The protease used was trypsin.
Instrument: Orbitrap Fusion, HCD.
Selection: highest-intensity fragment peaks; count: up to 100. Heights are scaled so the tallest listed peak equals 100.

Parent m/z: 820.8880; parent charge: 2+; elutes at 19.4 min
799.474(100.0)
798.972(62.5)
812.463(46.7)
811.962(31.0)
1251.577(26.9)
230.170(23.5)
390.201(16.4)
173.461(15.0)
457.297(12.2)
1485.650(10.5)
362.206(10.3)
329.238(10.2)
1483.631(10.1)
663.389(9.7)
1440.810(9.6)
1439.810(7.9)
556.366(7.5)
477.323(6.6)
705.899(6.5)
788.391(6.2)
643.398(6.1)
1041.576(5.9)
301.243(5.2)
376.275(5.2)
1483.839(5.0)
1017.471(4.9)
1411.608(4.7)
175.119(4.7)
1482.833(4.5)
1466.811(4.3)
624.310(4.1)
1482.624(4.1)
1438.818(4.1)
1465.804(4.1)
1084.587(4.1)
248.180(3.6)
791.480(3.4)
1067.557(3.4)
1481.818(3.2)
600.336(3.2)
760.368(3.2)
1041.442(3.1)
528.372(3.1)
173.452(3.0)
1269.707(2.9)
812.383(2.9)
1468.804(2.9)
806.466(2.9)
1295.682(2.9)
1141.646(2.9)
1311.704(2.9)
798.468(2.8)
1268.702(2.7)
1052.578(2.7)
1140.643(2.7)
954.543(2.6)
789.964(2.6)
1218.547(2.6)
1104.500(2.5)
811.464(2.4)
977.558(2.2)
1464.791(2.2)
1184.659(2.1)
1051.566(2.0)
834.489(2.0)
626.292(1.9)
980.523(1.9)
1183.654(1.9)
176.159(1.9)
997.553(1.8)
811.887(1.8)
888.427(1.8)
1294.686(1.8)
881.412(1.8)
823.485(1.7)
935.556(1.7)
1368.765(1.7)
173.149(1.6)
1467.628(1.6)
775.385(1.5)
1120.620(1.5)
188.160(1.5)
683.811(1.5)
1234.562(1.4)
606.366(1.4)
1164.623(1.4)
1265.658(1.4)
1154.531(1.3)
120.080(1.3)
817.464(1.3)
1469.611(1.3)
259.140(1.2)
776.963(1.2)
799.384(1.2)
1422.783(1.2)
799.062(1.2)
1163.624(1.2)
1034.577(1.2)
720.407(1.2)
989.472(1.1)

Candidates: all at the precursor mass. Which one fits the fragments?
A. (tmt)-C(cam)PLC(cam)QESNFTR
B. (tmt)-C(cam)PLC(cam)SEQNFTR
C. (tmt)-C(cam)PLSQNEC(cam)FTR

Answer: A, (tmt)-C(cam)PLC(cam)QESNFTR. Matched b and y ions per candidate: 14 for A, 11 for B and 8 for C.

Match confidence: 0.99
Marked peaks: 1251.577 [y10], 230.170 [tag ion], 390.201 [b1], 362.206 [a1], 1017.471 [b6], 175.119 [y1], 624.310 [y5], 600.336 [b3], 760.368 [b4], 1041.442 [y8], 812.383 [precursor-NH3^2+], 1218.547 [b8], 1104.500 [b7], 626.292 [y10^2+], 811.887 [precursor-H2O^2+], 888.427 [b5], 881.412 [y7], 1234.562 [y10-NH3], 1154.531 [y9], 120.080 [immonium F], 259.140 [y2-NH3], 989.472 [a6]